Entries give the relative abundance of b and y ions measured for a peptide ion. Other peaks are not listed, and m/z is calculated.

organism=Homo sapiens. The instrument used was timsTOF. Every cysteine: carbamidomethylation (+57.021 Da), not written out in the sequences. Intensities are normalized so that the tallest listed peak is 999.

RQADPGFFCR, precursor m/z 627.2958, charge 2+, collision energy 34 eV
471.2310 999 b4+
629.2864 74 y4+
686.3079 405 y5+
772.3737 411 b7+
783.3607 428 y6+
898.3876 571 y7+
919.4421 251 b8+
1097.4833 240 y9+

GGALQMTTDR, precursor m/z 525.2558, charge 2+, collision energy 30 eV
186.0873 884 b3+
391.1936 402 y3+
427.2299 870 b5+
492.2412 999 y4+
623.2817 201 y5+
751.3403 568 y6+
875.3928 510 b9+
935.4615 474 y8+

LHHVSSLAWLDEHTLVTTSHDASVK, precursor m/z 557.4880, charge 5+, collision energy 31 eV
388.2092 542 b3+
487.2776 999 b4+
519.2773 691 y5+
522.7697 136 y10++
574.3096 629 b5+
656.3362 210 y6+
661.3416 481 b6+
698.3650 666 y13++
743.3682 703 y7+
774.4257 438 b7+
844.4159 395 y8+
845.4628 222 b8+
945.4636 512 y9+
1044.5320 345 y10+
1259.6531 450 b11+

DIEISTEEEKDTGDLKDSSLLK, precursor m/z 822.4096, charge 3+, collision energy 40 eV
358.1609 687 b3+
460.3130 393 y4+
471.2449 179 b4+
538.3033 560 y10++
547.3450 410 y5+
645.2908 381 b11++
710.3881 554 y13++
790.4669 271 y7+
839.4307 410 y15++
903.5510 572 y8+
903.9520 300 y16++
954.4758 439 y17++
997.9919 999 y18++
1054.5339 254 y19++
1075.5994 300 y10+
1119.0552 491 y20++
1160.0580 757 b21++
1289.5743 139 b11+

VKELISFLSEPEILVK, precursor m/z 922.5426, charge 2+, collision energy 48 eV
246.1812 423 y2+
357.2133 999 b3+
470.2973 387 b4+
583.3813 621 b5+
670.4134 675 b6+
698.4447 351 y6+
817.4818 504 b7+
914.5193 423 y8+
930.5659 396 b8+
1017.5979 315 b9+
1027.6034 171 y9+
1146.6405 189 b10+
1174.6718 405 y10+
1261.7039 405 y11+

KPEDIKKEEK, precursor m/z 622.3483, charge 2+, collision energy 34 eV
355.1976 462 b3+
405.1980 471 y3+
583.3086 198 b5+
711.4036 999 b6+
774.4720 434 y6+
889.4989 94 y7+
968.5411 452 b8+
1018.5415 481 y8+
1097.5837 236 b9+
1115.5942 292 y9+

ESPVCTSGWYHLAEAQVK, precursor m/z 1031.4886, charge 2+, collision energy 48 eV
374.2398 641 y3+
413.2031 923 b4+
574.3195 481 y5+
645.3566 999 y6+
758.4407 858 y7+
895.4996 726 y8+
1004.4142 302 b9+
1058.5629 207 y9+
1244.6422 113 y10+
1301.6637 481 y11+
1388.6957 292 y12+

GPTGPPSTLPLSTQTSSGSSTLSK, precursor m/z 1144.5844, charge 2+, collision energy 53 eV
448.2766 256 y4+
594.2882 999 b7+
679.3621 154 y7+
766.3941 785 y8+
808.4199 162 b9+
853.4261 811 y9+
1018.5568 615 b11+

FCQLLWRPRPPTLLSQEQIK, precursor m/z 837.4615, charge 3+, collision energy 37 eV
260.1969 419 y2+
388.2554 446 y3+
549.2490 490 b4+
629.3373 999 b9++
662.3331 428 b5+
833.4559 196 b13++
848.4124 714 b6+
933.5140 518 b15++
997.5433 428 b16++
1004.5135 562 b7+
1062.0646 705 b17++
1126.0939 518 b18++
1182.6359 812 b19++

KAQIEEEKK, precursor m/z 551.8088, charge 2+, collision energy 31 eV
404.2504 435 y3+
441.2820 320 b4+
533.2930 999 y4+
699.3672 404 b6+
775.4196 305 y6+
828.4098 420 b7+
903.4782 511 y7+
956.5048 236 b8+
974.5153 214 y8+